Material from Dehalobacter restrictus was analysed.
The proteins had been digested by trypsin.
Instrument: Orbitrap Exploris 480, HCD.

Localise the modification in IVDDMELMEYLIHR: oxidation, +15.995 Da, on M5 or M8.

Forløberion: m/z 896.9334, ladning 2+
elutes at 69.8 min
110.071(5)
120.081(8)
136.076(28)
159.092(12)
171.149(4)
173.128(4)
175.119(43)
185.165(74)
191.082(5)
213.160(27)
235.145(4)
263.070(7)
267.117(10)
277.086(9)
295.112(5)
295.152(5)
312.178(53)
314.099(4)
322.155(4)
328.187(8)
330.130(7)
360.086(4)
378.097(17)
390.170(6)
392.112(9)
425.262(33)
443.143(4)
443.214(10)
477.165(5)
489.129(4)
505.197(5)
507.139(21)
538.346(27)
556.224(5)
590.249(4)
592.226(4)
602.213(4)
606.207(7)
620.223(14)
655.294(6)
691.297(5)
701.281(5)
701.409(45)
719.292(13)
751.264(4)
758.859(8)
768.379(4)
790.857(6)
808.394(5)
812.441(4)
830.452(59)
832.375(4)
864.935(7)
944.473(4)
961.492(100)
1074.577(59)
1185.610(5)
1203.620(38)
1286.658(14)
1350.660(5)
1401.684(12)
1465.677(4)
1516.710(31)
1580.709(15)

IVDDM[+15.9949]ELMEYLIHR, with M5 as the site. Looking at y7 at 961.492, y8 at 1074.577 and y9 at 1203.620, the match is with M5, not with M8.

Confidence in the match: 0.99
Peaks accounted for: 175.119 y1, 312.178 y2, 425.262 y3, 538.346 y4, 701.409 y5, 830.452 y6, 961.492 y7, 1074.577 y8, 1203.620 y9, 1350.660 y10, 1465.677 y11, 1580.709 y12, 790.857 y12++, 213.160 b2, 328.187 b3, 443.214 b4, 590.249 b5, 719.292 b6, 832.375 b7, 295.152 y2-NH3, 812.441 y6-H2O, 944.473 y7-NH3, 1185.610 y9-H2O, 1286.658 y10-CH4SO, 1401.684 y11-CH4SO, 1516.710 y12-CH4SO, 758.859 y12-CH4SO++, 655.294 b6-CH4SO, 701.281 b6-H2O, 768.379 b7-CH4SO, 185.165 a2, 691.297 a6, 864.935 prec-CH4SO++, 263.070 int. DM[+15.9949], 277.086 int. M[+15.9949]E, 330.130 int. VDD, 378.097 int. DDM[+15.9949], 390.170 int. M[+15.9949]EL, 392.112 int. DM[+15.9949]E, 477.165 int. VDDM[+15.9949], 505.197 int. DM[+15.9949]EL, 507.139 int. DDM[+15.9949]E, 110.071 imm H, 136.076 imm Y